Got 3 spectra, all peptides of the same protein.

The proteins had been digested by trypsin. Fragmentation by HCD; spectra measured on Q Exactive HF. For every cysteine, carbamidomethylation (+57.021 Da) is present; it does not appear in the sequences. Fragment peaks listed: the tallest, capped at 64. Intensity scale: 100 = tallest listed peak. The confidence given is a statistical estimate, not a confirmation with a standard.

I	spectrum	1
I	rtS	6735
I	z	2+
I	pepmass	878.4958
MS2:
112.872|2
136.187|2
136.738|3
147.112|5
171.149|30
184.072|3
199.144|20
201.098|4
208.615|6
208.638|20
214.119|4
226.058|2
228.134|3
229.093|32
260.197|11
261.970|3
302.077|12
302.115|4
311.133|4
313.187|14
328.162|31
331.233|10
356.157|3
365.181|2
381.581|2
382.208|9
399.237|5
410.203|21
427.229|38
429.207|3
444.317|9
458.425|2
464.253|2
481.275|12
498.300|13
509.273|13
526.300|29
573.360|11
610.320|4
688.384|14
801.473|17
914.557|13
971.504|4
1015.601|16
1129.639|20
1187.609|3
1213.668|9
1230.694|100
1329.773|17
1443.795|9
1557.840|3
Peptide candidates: {"VVNNVTNTLLDELALK": "99%"}
Fragment annotation:
y1: 147.112
a2: 171.149
b2: 199.144
internal NN-CO: 201.098
internal VN: 214.119
internal NN: 229.093
y2: 260.197
b3: 313.187
internal VNN: 328.162
y3: 331.233
a4: 399.237
b4-NH3: 410.203
b4: 427.229
internal NNVT: 429.207
y4: 444.317
a5: 498.300
b5-NH3: 509.273
b5: 526.300
y5: 573.360
b6-NH3: 610.320
y6: 688.384
y7: 801.473
y8: 914.557
y9: 1015.601
y10: 1129.639
y11-NH3: 1213.668
y11: 1230.694
y12: 1329.773
y13: 1443.795
y14: 1557.840

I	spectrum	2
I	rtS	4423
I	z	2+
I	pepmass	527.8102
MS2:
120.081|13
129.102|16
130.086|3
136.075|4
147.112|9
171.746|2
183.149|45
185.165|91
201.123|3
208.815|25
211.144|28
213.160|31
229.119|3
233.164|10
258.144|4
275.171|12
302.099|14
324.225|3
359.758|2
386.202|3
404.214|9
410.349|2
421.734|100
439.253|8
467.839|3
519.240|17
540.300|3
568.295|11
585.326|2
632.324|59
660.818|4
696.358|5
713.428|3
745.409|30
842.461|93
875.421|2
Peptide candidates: {"VIPLLDEQK": "99%"}
Fragment annotation:
y1-H2O: 129.102
y1-NH3: 130.086
y1: 147.112
internal IP-CO: 183.149
a2: 185.165
internal LD-CO: 201.123
internal IP: 211.144
b2: 213.160
internal LD: 229.119
y2-NH3: 258.144
y2: 275.171
internal IPL: 324.225
y3-H2O: 386.202
y3: 404.214
y7(2+): 421.734
internal PLLD: 439.253
y4: 519.240
internal PLLDE: 568.295
y5: 632.324
internal PLLDEQ: 696.358
y6: 745.409
y7: 842.461

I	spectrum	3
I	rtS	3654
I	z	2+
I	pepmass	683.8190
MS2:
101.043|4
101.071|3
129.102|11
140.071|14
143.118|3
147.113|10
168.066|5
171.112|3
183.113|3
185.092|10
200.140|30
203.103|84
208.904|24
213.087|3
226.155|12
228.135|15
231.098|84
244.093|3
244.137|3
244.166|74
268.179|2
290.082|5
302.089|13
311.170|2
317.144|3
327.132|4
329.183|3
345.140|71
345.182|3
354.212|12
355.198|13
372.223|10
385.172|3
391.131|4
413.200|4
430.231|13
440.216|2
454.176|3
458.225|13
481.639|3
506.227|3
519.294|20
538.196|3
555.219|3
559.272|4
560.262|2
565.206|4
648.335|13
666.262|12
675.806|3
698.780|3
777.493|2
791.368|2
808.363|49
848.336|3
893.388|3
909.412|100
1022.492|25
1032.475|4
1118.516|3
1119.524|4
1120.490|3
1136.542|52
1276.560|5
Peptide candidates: {"TENLTCEFQPK": "99%"}
Fragment annotation:
immonium Q: 101.071
y1-H2O: 129.102
y1: 147.113
internal NL-CO: 200.140
a2: 203.103
b2-H2O: 213.087
y2-H2O: 226.155
internal NL: 228.135
b2: 231.098
internal EN: 244.093
y2: 244.166
internal CE: 290.082
internal NLT-H2O: 311.170
a3: 317.144
b3-H2O: 327.132
internal NLT: 329.183
b3: 345.140
y3-H2O: 354.212
y3-NH3: 355.198
y3: 372.223
internal TCE: 391.131
a4: 430.231
b4-H2O: 440.216
b4: 458.225
y4: 519.294
internal TCEF: 538.196
b5: 559.272
y9-NH3(2+): 560.262
internal CEFQ: 565.206
y5: 648.335
y6: 808.363
y7: 909.412
y8: 1022.492
y9-NH3: 1119.524
y9: 1136.542

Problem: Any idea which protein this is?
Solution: Glutathione S-transferase (BSQ50_11765, A0A3S6QYZ9, Liquorilactobacillus nagelii).

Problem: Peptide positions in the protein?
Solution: TENLTCEFQPK (2-12), VVNNVTNTLLDELALK (130-145), VIPLLDEQK (297-305).

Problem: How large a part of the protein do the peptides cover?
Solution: Coverage by residue: 36 of 308 (12%).